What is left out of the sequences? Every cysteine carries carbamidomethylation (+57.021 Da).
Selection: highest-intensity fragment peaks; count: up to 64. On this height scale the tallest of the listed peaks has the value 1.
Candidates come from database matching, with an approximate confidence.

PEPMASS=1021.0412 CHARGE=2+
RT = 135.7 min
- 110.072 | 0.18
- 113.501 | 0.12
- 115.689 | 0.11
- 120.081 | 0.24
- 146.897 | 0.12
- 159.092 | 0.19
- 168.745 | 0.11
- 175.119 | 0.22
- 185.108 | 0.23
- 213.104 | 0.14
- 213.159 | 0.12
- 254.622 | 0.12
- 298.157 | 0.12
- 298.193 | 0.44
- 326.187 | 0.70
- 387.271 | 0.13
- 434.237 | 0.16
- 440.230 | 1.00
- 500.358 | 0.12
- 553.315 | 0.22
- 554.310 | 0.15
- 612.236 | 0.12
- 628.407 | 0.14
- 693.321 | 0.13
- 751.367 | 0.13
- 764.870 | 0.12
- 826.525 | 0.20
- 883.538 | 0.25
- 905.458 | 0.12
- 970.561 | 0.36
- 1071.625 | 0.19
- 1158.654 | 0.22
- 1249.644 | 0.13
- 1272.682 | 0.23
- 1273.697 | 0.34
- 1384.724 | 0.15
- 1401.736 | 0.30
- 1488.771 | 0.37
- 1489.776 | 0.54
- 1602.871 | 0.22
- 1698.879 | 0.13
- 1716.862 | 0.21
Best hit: [Delta:H(2)C(2)]-IWNLSENSTSGPTQLVLR (prob. 85%); alternatively anything else (prob. 15%)
Modified residues: an acetaldehyde adduct on the N-terminus | Theoretical neutral mass: 2040.0640 Da | Explained intensity: 65% | Backbone bonds with an ion: 14 of 17 | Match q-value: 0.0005 | Neutral mass: 2040.068 Da | Order taken from the database: I1-W2, P12-T13, V16-L17
Fragment ions:
- 159.092: imm. W
- 175.119: y1
- 213.159: int. LV
- 298.193: a2
- 326.187: b2
- 387.271: y3
- 440.230: b3
- 500.358: y4
- 553.315: b4
- 628.407: y5
- 826.525: y7
- 883.538: y8
- 970.561: y9
- 1071.625: y10
- 1158.654: y11
- 1272.682: y12
- 1384.724: y13-NH3
- 1401.736: y13
- 1488.771: y14
- 1489.776: y14 isotope
- 1698.879: y16-NH3

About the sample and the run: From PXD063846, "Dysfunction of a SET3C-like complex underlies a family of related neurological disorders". The sample analysed here came from Mus musculus. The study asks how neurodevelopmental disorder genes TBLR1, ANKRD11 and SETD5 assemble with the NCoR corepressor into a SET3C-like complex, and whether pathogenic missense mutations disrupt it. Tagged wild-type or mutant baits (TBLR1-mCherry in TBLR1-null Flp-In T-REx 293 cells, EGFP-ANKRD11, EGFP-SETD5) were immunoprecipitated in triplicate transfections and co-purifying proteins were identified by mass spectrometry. The sample: strain: Flp-In T-REx 293; material: cells; genotype: TBLR1 knockout; treatment: bait: wild-type TBLR1-mCherry. Digest: trypsin. Peptide fragmentation: HCD.